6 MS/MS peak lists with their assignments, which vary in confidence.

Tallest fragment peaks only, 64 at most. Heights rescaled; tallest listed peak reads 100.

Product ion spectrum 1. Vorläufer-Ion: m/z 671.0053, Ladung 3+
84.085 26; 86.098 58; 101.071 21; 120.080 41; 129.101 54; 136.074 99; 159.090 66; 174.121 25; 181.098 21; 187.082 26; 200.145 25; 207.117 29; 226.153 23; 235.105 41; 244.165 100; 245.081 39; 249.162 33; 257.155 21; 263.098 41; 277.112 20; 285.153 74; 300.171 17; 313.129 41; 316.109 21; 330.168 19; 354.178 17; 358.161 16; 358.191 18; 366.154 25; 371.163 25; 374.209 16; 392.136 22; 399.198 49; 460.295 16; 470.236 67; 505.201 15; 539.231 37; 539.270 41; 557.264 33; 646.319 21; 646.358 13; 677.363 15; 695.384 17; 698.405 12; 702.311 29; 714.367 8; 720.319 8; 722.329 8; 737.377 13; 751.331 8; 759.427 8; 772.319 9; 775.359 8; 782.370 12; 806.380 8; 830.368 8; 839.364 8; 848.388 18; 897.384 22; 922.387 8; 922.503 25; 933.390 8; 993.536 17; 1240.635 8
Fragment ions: 136.074 immonium Y, 285.153 b2, 470.236 b4, 86.098 immonium L/I, 129.101 a1, 399.198 b3, 557.264 b5, 702.311 b6-H2O, 922.503 y8, 101.071 immonium Q, 848.388 b7, 993.536 y9, 358.161 DEI internal, 646.358 y12++, 759.427 y7, 720.319 b6, 830.368 b7-H2O
First choice: (+57.02)-VQNASYQVAAYLADEIAK
Confidence: 0.75

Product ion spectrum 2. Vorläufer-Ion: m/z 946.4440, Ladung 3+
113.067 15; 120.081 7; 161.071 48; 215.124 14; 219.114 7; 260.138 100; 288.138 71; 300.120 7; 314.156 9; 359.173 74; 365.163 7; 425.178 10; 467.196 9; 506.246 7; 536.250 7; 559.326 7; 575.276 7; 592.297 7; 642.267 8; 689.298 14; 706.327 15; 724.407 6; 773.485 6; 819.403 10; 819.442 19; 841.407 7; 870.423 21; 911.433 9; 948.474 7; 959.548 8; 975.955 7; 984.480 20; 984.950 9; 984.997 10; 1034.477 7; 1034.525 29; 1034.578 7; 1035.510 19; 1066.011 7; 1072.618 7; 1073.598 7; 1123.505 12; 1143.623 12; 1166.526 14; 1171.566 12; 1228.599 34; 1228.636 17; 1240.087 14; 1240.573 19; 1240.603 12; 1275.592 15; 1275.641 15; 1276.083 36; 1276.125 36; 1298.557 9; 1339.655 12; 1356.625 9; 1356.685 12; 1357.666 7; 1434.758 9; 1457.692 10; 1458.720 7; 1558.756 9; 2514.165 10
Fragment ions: 260.138 a2, 359.173 b3, 288.138 b2, 1276.083 y22++ M+1, 1228.599 y11, 1034.525 y9, 706.327 y6, 1275.592 y22++, 689.298 b6-H2O, 1166.526 y20++, 1123.505 b19++, 1171.566 y10, 819.403 y7, 1457.692 y13, 1558.756 y14, 1356.625 y12, 219.114 AF internal, 592.297 y5, 120.081 immonium F, 506.246 b4, 975.955 y17-NH3++
First choice: (+57.02)-MVAFSNYFFDTTQGHSQINGC(+57.02)TVR
Confidence: 0.75

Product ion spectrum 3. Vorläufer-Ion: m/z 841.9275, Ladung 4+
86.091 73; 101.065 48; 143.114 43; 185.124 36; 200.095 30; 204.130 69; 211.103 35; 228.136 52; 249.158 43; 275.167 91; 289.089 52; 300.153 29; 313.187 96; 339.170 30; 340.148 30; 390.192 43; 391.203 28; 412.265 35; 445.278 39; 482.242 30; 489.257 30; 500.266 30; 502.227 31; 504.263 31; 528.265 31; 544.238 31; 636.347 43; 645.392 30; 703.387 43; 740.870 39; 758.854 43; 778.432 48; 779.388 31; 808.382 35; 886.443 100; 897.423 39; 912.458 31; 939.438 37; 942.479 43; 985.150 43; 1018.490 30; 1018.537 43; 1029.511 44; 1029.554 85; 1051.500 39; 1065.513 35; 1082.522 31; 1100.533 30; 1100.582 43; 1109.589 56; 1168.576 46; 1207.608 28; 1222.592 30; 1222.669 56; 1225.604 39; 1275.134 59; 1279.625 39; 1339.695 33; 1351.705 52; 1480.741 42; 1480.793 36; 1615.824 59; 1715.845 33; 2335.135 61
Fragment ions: 886.443 y18++, 313.187 b3, 275.167 y3, 2335.135 y23, 1029.511 y11, 390.192 y4, 636.347 y6, 703.387 b6, 758.854 y15++, 985.150 y28+++, 1480.741 b13, 808.382 y16++, 1082.522 y12-H2O, 489.257 y5, 1018.490 y20++, 1100.533 y12
First choice: IAQVQYLVDGLEEIGVVC(+57.02)QQAGGHAAFVDAGK and a sodium ion in place of a proton (+21.982 Da), position not fixed by the fragments
Confidence: 0.40

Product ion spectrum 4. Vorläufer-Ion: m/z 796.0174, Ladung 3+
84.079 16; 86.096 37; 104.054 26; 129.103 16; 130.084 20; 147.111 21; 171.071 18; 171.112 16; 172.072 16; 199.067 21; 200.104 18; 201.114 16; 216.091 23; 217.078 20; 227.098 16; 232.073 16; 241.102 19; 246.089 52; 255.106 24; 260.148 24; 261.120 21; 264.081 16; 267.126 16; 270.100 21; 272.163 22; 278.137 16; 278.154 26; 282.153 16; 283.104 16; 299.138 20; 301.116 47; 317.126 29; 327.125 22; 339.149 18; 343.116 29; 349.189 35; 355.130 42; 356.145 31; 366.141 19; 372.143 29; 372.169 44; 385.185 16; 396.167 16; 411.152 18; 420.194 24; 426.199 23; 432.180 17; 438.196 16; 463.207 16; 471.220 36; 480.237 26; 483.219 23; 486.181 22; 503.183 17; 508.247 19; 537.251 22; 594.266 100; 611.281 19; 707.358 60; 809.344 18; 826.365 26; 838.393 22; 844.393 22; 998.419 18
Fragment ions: 594.266 y6, 707.358 y7, 246.089 GGM internal, 301.116 b3, 355.130 b4-NH3, 86.096 immonium L/I, 471.220 b5, 349.189 y3, 317.126 GGMA internal, 480.237 y4, 104.054 immonium M, 278.154 y2, 826.365 b9-H2O, 537.251 y5, 844.393 b9, 272.163 TIG internal, 838.393 y8, 147.111 y1, 130.084 y1-NH3, 611.281 b7-H2O, 200.104 QA internal, 998.419 y9, 129.103 y1-H2O, 463.207 y4-NH3, 171.112 AV internal, 232.073 AC(+57.02) internal, 283.104 b3-H2O
First choice: N(+0.98)GQAVGTNTIGSSEAC(+57.02)MLGGMAMK
Confidence: 0.90
Runners-up: NGQ(+0.98)AVGTNTIGSSEAC(+57.02)MLGGMAMK, 0.10
These differ only in where the modification sits.
Stretches of unproven order: N1-Q3, A4-V5, G6-T9, I10-A15

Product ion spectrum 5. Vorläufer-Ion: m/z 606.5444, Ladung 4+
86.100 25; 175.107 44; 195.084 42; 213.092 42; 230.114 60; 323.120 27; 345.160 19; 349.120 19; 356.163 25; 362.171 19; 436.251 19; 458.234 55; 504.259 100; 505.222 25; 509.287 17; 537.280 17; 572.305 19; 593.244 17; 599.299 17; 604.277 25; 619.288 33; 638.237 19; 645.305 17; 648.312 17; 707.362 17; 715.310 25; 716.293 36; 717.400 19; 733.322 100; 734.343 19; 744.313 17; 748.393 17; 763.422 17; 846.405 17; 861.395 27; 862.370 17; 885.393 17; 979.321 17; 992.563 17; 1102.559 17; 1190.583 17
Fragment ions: 733.322 y6, 504.259 y4, 230.114 b2, 716.293 y6-NH3, 619.288 y5, 715.310 y6-H2O, 572.305 b5, 734.343 y12++, 846.405 y7
First choice: TQTQLQQQHLENQINN(+0.98)NSQR
Confidence: 0.80

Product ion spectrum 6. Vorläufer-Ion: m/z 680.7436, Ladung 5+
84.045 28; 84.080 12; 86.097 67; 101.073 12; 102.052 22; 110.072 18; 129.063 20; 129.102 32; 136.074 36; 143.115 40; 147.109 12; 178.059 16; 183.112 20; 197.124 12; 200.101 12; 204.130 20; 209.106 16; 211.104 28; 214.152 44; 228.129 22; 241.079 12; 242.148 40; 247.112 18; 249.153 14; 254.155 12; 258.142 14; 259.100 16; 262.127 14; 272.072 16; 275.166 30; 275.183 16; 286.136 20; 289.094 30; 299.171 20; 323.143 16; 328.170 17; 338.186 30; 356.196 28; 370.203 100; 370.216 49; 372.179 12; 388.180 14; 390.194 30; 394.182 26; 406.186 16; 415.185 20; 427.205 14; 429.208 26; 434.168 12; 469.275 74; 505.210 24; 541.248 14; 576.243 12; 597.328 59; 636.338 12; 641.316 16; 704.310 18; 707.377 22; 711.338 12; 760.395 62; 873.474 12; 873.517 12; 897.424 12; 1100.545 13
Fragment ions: 370.203 b3, 469.275 b4, 86.097 immonium L/I, 760.395 b6, 597.328 b5, 214.152 a2, 143.115 a1, 242.148 b2, 136.074 immonium Y, 129.102 y1-H2O, 390.194 y4, 275.166 y3, 289.094 C(+57.02)Q internal, 84.045 immonium E-H2O, 707.377 y7, 299.171 AQV internal, 204.130 y2, 286.136 DGL internal, 110.072 immonium H, 323.143 AGGH internal, 258.142 y3-NH3, 427.205 HAAF internal, 1100.545 y12, 200.101 AQ internal, 636.338 y6, 84.080 immonium K-NH3, 147.109 y1, 372.179 y4-H2O, 873.474 b7
First choice: (+57.02)-IAQVQYLVDGLEEIGVVC(+57.02)QQAGGHAAFVDAGK
Confidence: 0.40

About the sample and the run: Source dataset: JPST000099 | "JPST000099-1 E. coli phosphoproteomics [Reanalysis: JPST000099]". Taxon: Escherichia coli. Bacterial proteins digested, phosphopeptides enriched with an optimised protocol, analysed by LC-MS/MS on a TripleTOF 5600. Digestion was done with trypsin. The experiment used TripleTOF 5600 as its mass spectrometer.